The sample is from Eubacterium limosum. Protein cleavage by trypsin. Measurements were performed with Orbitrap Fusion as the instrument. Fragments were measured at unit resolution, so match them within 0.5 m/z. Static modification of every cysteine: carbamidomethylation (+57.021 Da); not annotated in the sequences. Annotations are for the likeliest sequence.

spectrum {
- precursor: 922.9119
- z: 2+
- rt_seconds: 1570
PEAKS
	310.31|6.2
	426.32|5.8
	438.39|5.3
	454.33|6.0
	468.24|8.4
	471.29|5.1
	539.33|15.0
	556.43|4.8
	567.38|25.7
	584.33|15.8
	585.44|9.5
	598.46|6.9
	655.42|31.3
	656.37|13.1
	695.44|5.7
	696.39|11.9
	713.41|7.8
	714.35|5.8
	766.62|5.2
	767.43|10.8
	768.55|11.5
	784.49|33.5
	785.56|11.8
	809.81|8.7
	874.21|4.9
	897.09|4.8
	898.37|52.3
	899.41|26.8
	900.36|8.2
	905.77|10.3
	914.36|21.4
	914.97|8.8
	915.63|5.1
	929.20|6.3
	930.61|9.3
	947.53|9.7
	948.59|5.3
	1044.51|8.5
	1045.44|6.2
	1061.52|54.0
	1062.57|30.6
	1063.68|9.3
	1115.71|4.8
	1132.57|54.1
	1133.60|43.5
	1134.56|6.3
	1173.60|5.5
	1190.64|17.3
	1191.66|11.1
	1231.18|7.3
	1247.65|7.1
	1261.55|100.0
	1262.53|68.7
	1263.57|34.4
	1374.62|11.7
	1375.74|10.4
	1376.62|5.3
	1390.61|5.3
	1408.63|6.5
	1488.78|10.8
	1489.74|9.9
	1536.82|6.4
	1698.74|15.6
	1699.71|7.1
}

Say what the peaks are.
y2 +YK = 310.31, y3 +Q = 438.39, y4 +C = 598.46, y5 +G = 655.42, y7 +NE = 898.37, y8 +Y = 1061.52, y9 +A = 1132.57, y10 +E = 1261.55, y11 +I = 1374.62, y12 +N = 1488.78, y13^2 +E = 809.81, b5 = 471.29, b6 +I = 584.33, b7 +E = 713.41, b9 +AY = 947.53, b11 +NE = 1190.64, b12 +G = 1247.65, b15 +CQY = 1698.74, b5-NH3 = 454.33, b6-NH3 = 567.38, b7-H2O = 695.44, b7-NH3 = 696.39, b11-NH3 = 1173.60, b13-NH3 = 1390.61, a6 = 556.43, b8-NH3 or y6-NH3 = 767.43, b8 or y6 = 784.49, b10-NH3 or y8-NH3 = 1044.51, y5 13C = 656.37, y7 13C = 899.41, b9 13C = 948.59, y8 13C = 1062.57, y9 13C = 1133.60, b11 13C = 1191.66, y10 13C = 1262.53, y11 13C = 1375.74, y12 13C = 1489.74, b15 13C = 1699.71

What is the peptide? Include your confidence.
AGVENIEAYNEGCQYK (confidence 0.99)

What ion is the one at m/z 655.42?
The identity of the m/z 655.42 peak is y5: the last 5 residues (GCQYK), charge 1+.

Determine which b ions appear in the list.
b5, b6, b7, b9, b11, b12 and b15.